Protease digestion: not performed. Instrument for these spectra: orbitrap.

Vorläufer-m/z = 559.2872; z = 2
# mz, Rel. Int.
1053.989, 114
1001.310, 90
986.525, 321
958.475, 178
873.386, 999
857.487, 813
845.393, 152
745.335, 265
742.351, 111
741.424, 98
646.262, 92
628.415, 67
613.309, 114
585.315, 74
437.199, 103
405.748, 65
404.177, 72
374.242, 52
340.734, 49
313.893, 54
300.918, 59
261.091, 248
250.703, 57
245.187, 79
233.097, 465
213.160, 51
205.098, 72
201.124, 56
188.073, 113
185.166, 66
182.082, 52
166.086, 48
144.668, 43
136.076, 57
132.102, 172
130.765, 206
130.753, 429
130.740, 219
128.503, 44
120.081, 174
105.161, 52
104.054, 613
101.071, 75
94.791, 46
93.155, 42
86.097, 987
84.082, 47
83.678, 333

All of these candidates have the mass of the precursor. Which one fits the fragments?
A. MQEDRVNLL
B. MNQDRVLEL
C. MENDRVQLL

It is C, MENDRVQLL. Matched b and y fragment ions: 5 for A, 2 for B and 10 for C.

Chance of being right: 99%
Marked peaks: 86.097 = Imm-L/I, 101.071 = Imm-Q, 104.054 = Imm-M, 132.102 = y1, 233.097 = a2, 245.187 = y2, 261.091 = b2, 437.199 = b7++, 628.415 = y5, 646.262 = b5, 745.335 = b6, 845.393 = a7, 857.487 = y7, 873.386 = b7, 986.525 = y8